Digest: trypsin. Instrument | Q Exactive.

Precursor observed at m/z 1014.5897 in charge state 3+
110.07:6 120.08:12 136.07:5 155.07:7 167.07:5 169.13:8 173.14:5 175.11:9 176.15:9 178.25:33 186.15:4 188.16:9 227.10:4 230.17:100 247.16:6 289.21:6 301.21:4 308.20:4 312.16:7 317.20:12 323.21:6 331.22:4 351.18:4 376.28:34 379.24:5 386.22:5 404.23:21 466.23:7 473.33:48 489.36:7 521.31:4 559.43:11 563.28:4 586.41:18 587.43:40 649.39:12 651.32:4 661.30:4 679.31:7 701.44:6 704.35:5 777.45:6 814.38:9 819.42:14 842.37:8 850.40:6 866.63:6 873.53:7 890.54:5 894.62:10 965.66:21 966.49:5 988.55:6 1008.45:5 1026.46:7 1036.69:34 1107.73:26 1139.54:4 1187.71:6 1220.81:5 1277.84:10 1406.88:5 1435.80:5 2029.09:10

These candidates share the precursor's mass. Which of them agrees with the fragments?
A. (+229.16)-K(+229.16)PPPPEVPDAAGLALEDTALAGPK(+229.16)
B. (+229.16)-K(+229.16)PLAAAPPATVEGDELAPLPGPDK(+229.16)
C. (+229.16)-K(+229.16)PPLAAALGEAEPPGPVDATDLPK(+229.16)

C ((+229.16)-K(+229.16)PPLAAALGEAEPPGPVDATDLPK(+229.16)). Series b and y, matched ions: 3 for A, 3 for B and 15 for C.

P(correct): 0.99
Ion assignments: y1 +K(+229.16) (376.28), y2 +P (473.33), y3 +L (586.41), y4 +D (701.44), y6 +AT (873.53), y7 +D (988.55), y12 (1435.80), b1 +(+229.16)-K(+229.16) (587.43), b4 +PPL (894.62), b5 +A (965.66), b6 +A (1036.69), b7 +A (1107.73), b8 +L (1220.81), b9 +G (1277.84), b10 +E (1406.88), a1 (559.43), a4 (866.63), internal-PPL (308.20), internal-PVD (312.16), internal-PPLA (379.24), internal-PGPVD (466.23), internal-PPLAAA (521.31), internal-PPGPVD (563.28), whole tag (230.17)